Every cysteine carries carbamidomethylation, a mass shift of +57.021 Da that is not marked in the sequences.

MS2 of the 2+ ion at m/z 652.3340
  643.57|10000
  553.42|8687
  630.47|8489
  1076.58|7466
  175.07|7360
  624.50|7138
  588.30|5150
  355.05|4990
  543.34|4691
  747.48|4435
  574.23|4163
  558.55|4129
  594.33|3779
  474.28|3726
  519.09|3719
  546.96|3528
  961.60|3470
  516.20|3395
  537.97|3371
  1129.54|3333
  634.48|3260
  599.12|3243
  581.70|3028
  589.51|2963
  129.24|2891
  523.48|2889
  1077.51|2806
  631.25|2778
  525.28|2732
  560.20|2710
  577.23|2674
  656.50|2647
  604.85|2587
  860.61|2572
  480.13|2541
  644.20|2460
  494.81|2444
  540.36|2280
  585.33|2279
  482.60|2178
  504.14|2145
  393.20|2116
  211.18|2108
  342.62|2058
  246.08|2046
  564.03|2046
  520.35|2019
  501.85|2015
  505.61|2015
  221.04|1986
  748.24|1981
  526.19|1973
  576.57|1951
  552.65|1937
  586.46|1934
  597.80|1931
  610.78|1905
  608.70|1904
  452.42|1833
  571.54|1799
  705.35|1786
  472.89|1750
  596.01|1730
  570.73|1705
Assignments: y1 at 175.07, y4 at 519.09, y6 at 747.48, y7 at 860.61, y8 at 961.60, y9 at 1076.58, b6 at 656.50, b10 at 1129.54, b2-NH3 at 211.18, b5-NH3 at 540.36, precursor-H2O++ at 643.57, y9 M+1 at 1077.51
First choice: ARDTLVENTER, 99%
Modifications: none; Chemical formula: C52H90N18O21; Theoretical neutral mass: 1302.6528 Da; Bond coverage: 7 of 10; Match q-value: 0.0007; Precursor neutral mass: 1302.653 Da; Order not fixed by the main ion series: A1-R2, N8-E10

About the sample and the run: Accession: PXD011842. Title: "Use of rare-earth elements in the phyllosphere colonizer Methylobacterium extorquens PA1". Sample from Methylorubrum extorquens PA1. Sample details: strain: PA1; material: bacterial cells. The proteins were cleaved with trypsin. Acquired on Orbitrap Fusion with HCD. Fragments were measured at unit resolution, so match them within 0.5 m/z.